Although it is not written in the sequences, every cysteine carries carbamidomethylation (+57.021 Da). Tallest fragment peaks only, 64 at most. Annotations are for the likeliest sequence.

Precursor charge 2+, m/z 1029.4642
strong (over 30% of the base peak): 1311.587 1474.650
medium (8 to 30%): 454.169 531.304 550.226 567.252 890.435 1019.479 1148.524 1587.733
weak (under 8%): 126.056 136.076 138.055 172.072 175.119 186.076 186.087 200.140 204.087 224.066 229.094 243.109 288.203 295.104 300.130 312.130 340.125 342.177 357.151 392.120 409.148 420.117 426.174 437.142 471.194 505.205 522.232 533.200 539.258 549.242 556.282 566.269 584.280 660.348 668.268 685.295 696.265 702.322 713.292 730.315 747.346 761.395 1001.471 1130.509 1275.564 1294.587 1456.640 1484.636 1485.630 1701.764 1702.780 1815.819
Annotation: {"136.08": "immonium Y", "172.07": "b2", "175.12": "y1", "186.09": "int. NA", "229.09": "int. NN", "243.11": "b3", "288.20": "y2", "300.13": "int. NAN", "340.13": "b4-17", "342.18": "int. NNI", "357.15": "b4", "454.17": "b5-17", "471.19": "b5", "531.30": "y4", "556.28": "a6", "566.27": "b6-18", "567.25": "b6-17", "584.28": "b6", "660.35": "y5", "730.32": "b7-17", "747.35": "b7", "761.40": "y6", "890.44": "y7", "1001.47": "y8-18", "1019.48": "y8", "1130.51": "y9-18", "1148.52": "y9", "1311.59": "y10", "1456.64": "y11-18", "1474.65": "y11", "1587.73": "y12", "1701.76": "y13", "1702.78": "y13 isotope", "1815.82": "y14"}
ID: GNANNIYYEEETEGWLR, probability 99%
Mods: none
Precursor mass error: +0.6 ppm
Intensity explained: 81%
Cleavages seen: 14 of 16
Order not fixed by the main ion series: G1-N2, G14-W15

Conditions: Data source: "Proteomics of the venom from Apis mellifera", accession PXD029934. This one is from Apis mellifera. Recorded for this sample: material: crude venom. Proteolytic enzyme: trypsin. The instrument in this experiment was Q Exactive HF-X.